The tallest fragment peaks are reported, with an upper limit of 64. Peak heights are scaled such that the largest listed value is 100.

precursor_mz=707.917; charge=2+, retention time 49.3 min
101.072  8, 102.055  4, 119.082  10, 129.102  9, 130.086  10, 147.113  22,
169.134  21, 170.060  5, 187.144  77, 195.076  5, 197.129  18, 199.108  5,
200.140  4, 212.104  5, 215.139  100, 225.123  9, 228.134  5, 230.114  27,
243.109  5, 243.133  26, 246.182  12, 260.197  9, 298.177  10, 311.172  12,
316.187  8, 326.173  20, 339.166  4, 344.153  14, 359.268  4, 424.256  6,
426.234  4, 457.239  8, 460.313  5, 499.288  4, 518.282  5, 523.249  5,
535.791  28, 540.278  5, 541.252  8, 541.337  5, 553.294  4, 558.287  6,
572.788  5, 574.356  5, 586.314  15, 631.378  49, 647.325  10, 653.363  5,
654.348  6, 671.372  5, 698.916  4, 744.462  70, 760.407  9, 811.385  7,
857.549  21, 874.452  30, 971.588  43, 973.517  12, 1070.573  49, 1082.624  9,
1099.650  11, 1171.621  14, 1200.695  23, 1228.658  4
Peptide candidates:
#1 TLTQNILGNTLVK 0.99
Formula: C62H111N17O20
Calculated monoisotopic mass: 1413.8191 Da
Share of listed intensity explained: 64%
Organism: Photorhabdus laumondii
Measured neutral mass: 1413.819 Da
Order not fixed by the main ion series: T1-L2
Marked peaks:
101.072  8 Imm-Q, 102.055  4 none, 119.082  10 none, 129.102  9 y1-H2O, 130.086  10 y1-NH3, 147.113  22 y1,
169.134  21 none, 170.060  5 none, 187.144  77 a2, 195.076  5 none, 197.129  18 b2-H2O, 199.108  5 none,
200.140  4 int(NI-CO), 212.104  5 int(TQ-H2O), 215.139  100 b2, 225.123  9 none, 228.134  5 int(NI), 230.114  27 int(TQ),
243.109  5 int(QN), 243.133  26 none, 246.182  12 y2, 260.197  9 none, 298.177  10 b3-H2O, 311.172  12 none,
316.187  8 b3, 326.173  20 none, 339.166  4 none, 344.153  14 int(TQN), 359.268  4 y3, 424.256  6 none,
426.234  4 b4-H2O, 457.239  8 int(LTQN), 460.313  5 y4, 499.288  4 none, 518.282  5 none, 523.249  5 none,
535.791  28 none, 540.278  5 b5-H2O, 541.252  8 none, 541.337  5 none, 553.294  4 none, 558.287  6 b5,
572.788  5 none, 574.356  5 y5, 586.314  15 none, 631.378  49 y6, 647.325  10 none, 653.363  5 b6-H2O,
654.348  6 b6-NH3, 671.372  5 b6, 698.916  4 p-H2O²⁺, 744.462  70 y7, 760.407  9 none, 811.385  7 none,
857.549  21 y8, 874.452  30 none, 971.588  43 y9, 973.517  12 none, 1070.573  49 none, 1082.624  9 y10-NH3,
1099.650  11 y10, 1171.621  14 none, 1200.695  23 y11, 1228.658  4 none
Probable co-eluting peptide: EITPVNIEEELK (2+, m/z 707.38): b2 243.13, y2 260.20, y4 518.28, y5 647.33, y6 760.41, y7 874.45, y8 973.52, y9 1070.57, y10 1171.62

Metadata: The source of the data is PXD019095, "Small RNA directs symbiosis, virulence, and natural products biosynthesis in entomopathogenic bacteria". Biological source: Photorhabdus laumondii. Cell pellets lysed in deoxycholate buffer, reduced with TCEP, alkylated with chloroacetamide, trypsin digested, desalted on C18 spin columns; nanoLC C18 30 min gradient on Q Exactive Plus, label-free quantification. Peptides were produced with trypsin as the protease.